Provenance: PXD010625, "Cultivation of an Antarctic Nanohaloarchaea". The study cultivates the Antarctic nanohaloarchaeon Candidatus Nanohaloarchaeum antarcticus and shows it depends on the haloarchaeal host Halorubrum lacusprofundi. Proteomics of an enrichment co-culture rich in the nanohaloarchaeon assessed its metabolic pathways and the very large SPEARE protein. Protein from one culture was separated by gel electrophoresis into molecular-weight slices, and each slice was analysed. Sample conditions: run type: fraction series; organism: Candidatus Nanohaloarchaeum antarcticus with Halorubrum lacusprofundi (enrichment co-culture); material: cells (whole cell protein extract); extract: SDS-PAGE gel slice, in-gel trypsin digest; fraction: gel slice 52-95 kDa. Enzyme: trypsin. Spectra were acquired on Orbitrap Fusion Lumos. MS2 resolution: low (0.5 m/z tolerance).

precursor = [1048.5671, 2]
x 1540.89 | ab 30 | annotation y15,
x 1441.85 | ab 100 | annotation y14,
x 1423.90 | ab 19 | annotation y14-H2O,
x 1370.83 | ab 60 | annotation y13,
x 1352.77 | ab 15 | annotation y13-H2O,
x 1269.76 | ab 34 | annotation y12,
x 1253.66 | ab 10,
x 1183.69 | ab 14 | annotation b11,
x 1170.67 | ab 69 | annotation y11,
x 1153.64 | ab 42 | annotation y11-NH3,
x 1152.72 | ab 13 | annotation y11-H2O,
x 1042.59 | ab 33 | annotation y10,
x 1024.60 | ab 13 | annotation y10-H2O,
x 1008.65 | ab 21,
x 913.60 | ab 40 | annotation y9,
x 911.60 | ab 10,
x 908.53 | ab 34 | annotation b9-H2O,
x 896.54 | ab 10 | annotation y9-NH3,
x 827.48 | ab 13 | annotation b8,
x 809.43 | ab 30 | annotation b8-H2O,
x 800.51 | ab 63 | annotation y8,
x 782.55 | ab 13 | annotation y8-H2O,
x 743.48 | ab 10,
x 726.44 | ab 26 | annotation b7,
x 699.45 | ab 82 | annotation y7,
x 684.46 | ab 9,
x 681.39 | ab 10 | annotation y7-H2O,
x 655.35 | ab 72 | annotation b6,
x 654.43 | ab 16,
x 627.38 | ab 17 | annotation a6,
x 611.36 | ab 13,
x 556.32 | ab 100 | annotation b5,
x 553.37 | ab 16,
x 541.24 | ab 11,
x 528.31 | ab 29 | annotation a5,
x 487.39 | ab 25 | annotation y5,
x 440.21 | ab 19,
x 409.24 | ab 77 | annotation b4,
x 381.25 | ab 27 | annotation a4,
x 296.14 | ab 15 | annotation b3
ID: [-17.0265]-QSPLFVATVQEITPDGAVIK
Probability: 99%
Modifications: cyclisation to pyroglutamate on the N-terminus; Formula: C96H154N22O30; Calculated mass: 2095.1201 Da; Explained intensity: 89%; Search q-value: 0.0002